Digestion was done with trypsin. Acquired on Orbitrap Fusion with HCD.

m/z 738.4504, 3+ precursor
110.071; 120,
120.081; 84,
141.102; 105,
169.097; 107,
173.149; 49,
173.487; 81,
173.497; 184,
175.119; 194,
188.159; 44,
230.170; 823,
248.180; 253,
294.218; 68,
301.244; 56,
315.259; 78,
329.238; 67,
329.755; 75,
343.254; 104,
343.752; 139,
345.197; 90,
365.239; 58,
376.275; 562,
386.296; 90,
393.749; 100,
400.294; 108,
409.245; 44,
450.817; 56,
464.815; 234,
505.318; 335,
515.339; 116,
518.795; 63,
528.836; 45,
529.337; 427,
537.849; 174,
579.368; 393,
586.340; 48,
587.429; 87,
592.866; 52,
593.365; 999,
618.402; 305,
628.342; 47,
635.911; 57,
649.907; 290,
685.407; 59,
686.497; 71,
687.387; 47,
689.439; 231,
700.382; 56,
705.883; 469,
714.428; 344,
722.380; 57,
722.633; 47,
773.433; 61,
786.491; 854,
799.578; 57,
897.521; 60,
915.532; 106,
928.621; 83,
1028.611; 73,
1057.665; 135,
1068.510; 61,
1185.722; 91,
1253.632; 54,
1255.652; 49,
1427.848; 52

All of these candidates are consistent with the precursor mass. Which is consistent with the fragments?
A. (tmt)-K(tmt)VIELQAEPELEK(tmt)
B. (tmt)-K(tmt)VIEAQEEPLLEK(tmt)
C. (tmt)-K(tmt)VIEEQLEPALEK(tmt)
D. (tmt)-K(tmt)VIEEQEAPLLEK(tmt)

Option C.

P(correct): 99%
Assigned peaks: 593.365: b_6++, 786.491: y_5, 230.170: whole tag, 376.275: y_1, 529.337: b_5++, 714.428: b_8++, 505.318: y_2, 618.402: y_3, 649.907: b_7++, 464.815: b_4++, 689.439: y_4, 343.752: b_2++, 1057.665: b_5, 400.294: b_3++, 169.097: PA internal, 915.532: y_6, 141.102: PA-CO internal, 393.749: y_5++, 1185.722: b_6, 587.429: b_1, 928.621: b_4, 1028.611: y_7, 686.497: b_2, 294.218: b_1++, 897.521: y_6-H2O, 799.578: b_3, 1427.848: b_8